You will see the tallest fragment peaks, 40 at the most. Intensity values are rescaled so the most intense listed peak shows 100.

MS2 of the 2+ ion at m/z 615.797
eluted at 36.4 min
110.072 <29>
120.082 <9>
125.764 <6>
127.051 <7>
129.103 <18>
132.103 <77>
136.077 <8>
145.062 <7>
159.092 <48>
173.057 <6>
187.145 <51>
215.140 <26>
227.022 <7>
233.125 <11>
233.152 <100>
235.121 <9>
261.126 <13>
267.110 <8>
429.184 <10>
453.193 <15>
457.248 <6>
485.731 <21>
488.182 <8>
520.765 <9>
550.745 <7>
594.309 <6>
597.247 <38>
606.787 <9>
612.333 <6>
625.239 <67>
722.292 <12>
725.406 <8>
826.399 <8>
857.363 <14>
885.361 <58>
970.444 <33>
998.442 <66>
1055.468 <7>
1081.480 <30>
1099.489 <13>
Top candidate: GDWEHPYLTL
Chance of being right: 0.99
PTMs: none; Elemental formula: C58H79N13O17; Intensity explained: 80%; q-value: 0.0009; Order not fixed by the main ion series: G1-D2, W3-E4
Annotated peaks:
110.072 <29> = immonium H
120.082 <9> = unassigned
125.764 <6> = unassigned
127.051 <7> = unassigned
129.103 <18> = unassigned
132.103 <77> = y(1)
136.077 <8> = immonium Y
145.062 <7> = a(2)
159.092 <48> = immonium W
173.057 <6> = b(2)
187.145 <51> = unassigned
215.140 <26> = y(2)-H2O
227.022 <7> = unassigned
233.125 <11> = unassigned
233.152 <100> = y(2)
235.121 <9> = internal HP
261.126 <13> = internal PY
267.110 <8> = internal EH
429.184 <10> = unassigned
453.193 <15> = internal WEH
457.248 <6> = unassigned
485.731 <21> = unassigned
488.182 <8> = b(4)
520.765 <9> = y(8)-H2O(2+)
550.745 <7> = unassigned
594.309 <6> = unassigned
597.247 <38> = a(5)
606.787 <9> = precursor-H2O(2+)
612.333 <6> = unassigned
625.239 <67> = b(5)
722.292 <12> = b(6)
725.406 <8> = y(6)-H2O
826.399 <8> = unassigned
857.363 <14> = a(7)
885.361 <58> = b(7)
970.444 <33> = a(8)
998.442 <66> = b(8)
1055.468 <7> = unassigned
1081.480 <30> = b(9)-H2O
1099.489 <13> = b(9)

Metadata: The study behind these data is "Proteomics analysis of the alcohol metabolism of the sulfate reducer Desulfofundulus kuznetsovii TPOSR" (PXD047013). Derived from Desulfofundulus sp. TPOSR. Conditions of this sample: strain: TPOSR (DSM 110707); genome: GCF_011393055.1; material: cells; treatment: methanol (20 mM) as electron donor; time: mid-exponential phase. Proteolytic enzyme: trypsin. Acquisition details: instrument Orbitrap Exploris 480, fragmentation HCD.